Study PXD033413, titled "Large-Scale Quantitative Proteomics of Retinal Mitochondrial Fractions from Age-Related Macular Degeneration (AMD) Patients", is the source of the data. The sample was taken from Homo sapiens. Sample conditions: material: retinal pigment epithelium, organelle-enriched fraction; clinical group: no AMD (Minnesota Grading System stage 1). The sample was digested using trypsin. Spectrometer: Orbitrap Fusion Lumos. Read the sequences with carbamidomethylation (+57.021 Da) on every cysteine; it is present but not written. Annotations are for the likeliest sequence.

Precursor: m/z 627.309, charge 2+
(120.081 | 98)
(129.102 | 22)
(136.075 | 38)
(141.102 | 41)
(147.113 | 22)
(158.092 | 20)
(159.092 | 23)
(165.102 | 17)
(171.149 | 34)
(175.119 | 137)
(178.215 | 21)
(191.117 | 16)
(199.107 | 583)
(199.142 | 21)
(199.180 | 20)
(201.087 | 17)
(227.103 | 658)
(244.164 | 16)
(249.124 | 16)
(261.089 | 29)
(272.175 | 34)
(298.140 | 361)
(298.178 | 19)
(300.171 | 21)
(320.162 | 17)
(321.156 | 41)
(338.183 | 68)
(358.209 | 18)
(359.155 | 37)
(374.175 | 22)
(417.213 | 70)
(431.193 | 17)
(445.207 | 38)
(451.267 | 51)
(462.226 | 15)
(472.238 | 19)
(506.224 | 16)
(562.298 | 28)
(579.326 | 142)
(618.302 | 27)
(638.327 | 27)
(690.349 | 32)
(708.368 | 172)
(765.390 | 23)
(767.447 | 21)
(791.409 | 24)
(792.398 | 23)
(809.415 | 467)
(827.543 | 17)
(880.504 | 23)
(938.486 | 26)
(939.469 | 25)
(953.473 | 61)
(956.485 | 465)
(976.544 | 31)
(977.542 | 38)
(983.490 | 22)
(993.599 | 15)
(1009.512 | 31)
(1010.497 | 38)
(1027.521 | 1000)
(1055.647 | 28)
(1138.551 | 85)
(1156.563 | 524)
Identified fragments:
mz,ion
175.119,y1 +R
338.183,y2 +Y
451.267,y3 +L
579.326,y4 +Q
708.368,y5 +E
809.415,y6 +T
956.485,y7 +F
1027.521,y8 +A
1156.563,y9 +E
227.103,b2 +PE
298.140,b3 +A
445.207,b4 +F
158.092,y1-NH3
321.156,y2-NH3
562.298,y4-NH3
791.409,y6-H2O
1009.512,y8-H2O
1010.497,y8-NH3
1138.551,y9-H2O
199.107,a2
417.213,a4
618.302,prec-H2O++
201.087,internal EA
249.124,internal FT
320.162,internal AFT
359.155,internal TEQ
472.238,internal TEQL
506.224,internal FTEQ
120.081,immonium F
136.075,immonium Y
Best hit: PEAFTEQLYR
Chance of being right: 99%
Competing matches: none in contention
Calculated monoisotopic mass: 1252.6088 Da
Explained intensity: 86%
Backbone bonds with an ion: 9 of 9
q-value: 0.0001
Organism: Homo sapiens
Observed mass: 1252.603 Da
Order not fixed by the main ion series: none